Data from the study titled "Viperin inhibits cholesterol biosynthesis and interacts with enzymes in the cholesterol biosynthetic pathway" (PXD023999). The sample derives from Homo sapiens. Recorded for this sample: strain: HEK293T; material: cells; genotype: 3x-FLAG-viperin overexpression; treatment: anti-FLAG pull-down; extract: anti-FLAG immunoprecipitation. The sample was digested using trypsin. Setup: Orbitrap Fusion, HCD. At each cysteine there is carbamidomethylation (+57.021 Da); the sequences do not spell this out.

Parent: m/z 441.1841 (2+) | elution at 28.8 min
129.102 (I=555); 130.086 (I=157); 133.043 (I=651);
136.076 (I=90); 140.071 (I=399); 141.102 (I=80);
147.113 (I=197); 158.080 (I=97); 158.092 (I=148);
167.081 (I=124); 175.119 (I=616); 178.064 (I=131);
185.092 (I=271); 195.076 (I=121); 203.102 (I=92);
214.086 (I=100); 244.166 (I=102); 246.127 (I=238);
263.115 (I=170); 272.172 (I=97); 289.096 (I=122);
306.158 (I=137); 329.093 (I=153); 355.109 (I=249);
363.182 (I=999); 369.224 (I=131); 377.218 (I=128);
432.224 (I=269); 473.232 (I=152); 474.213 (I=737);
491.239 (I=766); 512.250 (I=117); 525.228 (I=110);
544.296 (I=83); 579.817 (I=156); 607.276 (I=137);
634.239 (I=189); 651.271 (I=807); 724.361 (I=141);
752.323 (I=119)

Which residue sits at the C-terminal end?
Residue: arginine (R).

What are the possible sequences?
ETCQGMR 0.99

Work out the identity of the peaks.
immonium C(cam) at 133.043, y1-NH3+ at 158.092, y1+ at 175.119, a2+ at 203.102, y4++ at 246.127, int(CQ) at 289.096, y2+ at 306.158, y3+ at 363.182, y4-H2O+ at 473.232, y4-NH3+ at 474.213, y4+ at 491.239, y5-NH3+ at 634.239, y5+ at 651.271, y6+ at 752.323

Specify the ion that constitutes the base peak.
For m/z 363.182, the assignment is y3+: the last 3 residues (GMR), charge 1+.